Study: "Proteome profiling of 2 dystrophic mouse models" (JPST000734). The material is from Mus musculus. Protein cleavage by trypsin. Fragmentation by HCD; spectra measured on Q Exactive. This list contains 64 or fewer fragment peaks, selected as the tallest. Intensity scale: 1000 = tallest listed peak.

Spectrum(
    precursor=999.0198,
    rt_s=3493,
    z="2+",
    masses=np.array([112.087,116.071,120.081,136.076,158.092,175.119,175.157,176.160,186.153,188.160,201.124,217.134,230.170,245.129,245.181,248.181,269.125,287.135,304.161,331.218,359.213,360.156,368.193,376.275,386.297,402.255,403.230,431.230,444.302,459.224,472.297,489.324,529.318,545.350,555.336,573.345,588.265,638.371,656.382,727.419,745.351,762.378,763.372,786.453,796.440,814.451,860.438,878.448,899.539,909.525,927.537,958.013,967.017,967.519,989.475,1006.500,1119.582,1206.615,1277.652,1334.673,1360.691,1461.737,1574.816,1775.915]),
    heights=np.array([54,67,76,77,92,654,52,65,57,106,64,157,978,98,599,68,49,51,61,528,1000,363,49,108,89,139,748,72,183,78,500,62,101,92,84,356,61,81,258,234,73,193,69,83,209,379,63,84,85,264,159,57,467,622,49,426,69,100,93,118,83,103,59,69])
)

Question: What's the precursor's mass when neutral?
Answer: With 1.00728 as the proton mass, (m/z − 1.00728) × 2 = 1996.025 Da.

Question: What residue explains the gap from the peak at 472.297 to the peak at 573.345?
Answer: The spacing comes out at 101.048. That corresponds to threonine (T), residue mass 101.048.

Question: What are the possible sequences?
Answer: [+229.1629]-ELTM[+15.9949]ASLPFPFDVER - very strong, 99%

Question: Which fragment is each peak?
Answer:
y1 175.119
y2 304.161
y3 403.230
y6 762.378
y8 1006.500
y9 1119.582
y10 1206.615
y11 1277.652
y13^2+ 763.372
b1 359.213
b2 472.297
b3 573.345
b6 878.448
y1-NH3 158.092
y2-NH3 287.135
y6-NH3 745.351
y8-NH3 989.475
y12-CH4SO 1360.691
y13-CH4SO 1461.737
y14-CH4SO 1574.816
b3-H2O 555.336
b4-CH4SO 656.382
b5-CH4SO 727.419
b6-CH4SO 814.451
b6-H2O 860.438
b7-CH4SO 927.537
a1 331.218
a2 444.302
a3 545.350
p-CH4SO^2+ 967.017
internal SL 201.124
internal PF-CO 217.134
internal PF 245.129
internal PFD 360.156
internal PFDV 459.224
internal PFDVE 588.265
R-NH3 immonium 112.087
F immonium 120.081
tag ion 230.170
p-CH4SO^2+ 13C 967.519

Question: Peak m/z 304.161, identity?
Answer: The signal at m/z 304.161 corresponds to y2, namely the last 2 residues (ER), charge 1+.

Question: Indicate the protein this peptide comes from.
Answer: 5'-3' exoribonuclease 2 (Xrn2, Q9DBR1), residues 316 to 330.

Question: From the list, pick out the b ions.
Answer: b1, b2, b3 and b6.